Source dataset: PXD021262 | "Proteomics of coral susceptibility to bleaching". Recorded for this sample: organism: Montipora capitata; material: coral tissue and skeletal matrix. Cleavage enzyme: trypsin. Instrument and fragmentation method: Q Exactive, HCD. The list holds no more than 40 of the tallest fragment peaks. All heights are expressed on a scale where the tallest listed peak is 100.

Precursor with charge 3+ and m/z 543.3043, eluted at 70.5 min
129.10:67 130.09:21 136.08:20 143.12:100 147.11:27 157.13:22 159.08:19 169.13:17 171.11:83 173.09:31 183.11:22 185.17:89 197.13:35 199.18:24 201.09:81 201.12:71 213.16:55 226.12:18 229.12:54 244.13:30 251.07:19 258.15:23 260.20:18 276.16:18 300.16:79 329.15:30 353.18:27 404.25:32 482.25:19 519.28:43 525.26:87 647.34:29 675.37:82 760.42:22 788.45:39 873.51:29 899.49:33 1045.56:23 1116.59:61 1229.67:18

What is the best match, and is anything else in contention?
VAEVIAEQLGVEKDK
Confidence: confident
Competing matches: none close

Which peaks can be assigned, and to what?
- a2, 143.12
- b2, 171.11
- y6, 675.37
- b3, 300.16
- y1-18, 129.10
- y10, 1116.59
- y4, 519.28
- y7, 788.45
- y8-17, 899.49
- y2-18, 244.13
- AEQ internal, 329.15
- y1, 147.11
- y9, 1045.56
- y1-17, 130.09
- y11, 1229.67

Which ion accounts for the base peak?
m/z 143.12, ion a2, the first 2 residues (VA), charge 1+, minus CO.

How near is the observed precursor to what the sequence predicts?
Theoretical m/z 543.3016; mass error +5.0 ppm.

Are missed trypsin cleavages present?
Uncut after K13; total 1.